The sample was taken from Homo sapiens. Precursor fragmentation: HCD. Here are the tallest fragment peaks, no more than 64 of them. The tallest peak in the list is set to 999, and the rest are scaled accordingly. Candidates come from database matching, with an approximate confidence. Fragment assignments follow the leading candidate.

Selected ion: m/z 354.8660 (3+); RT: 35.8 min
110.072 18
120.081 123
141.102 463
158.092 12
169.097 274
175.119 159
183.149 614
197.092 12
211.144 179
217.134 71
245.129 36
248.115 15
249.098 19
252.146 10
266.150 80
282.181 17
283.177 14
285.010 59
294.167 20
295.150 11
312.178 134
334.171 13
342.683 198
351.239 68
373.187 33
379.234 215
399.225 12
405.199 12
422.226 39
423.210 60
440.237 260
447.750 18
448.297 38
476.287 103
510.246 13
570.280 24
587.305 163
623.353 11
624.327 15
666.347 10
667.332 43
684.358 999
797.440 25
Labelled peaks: 175.12 y(1) +R, 312.18 y(2) +H, 440.24 y(3) +Q, 587.31 y(4) +F, 684.36 y(5) +P, 342.68 y(5)²⁺, 797.44 y(6) +I, 399.23 y(6)²⁺, 447.75 y(7)²⁺ +P, 169.10 b(2) +PA, 266.15 b(3) +P, 379.23 b(4) +I, 476.29 b(5) +P, 623.35 b(6) +F, 158.09 y(1)-NH3, 294.17 y(2)-H2O, 295.15 y(2)-NH3, 422.23 y(3)-H2O, 423.21 y(3)-NH3, 570.28 y(4)-NH3, 667.33 y(5)-NH3, 334.17 y(5)-NH3²⁺, 141.10 a(2), 351.24 a(4), 183.15 int(PI-CO), 211.14 int(PI), 217.13 int(PF-CO), 245.13 int(PF), 282.18 int(API), 373.19 int(PFQ), 510.25 int(PFQH), 110.07 imm. H, 120.08 imm. F
Peptide call: PAPIPFQHR
Reliability: 99%
Modified residues: none
Monoisotopic mass: 1061.5770 Da
Precursor mass error: -0.8 ppm
Source protein: Epidermal growth factor receptor kinase substrate 8-like protein 2 (EPS8L2, Q9H6S3)
Residues: 205-213
Organism: Homo sapiens
Neutral mass: 1061.576 Da
Stretches of unproven order: P1-A2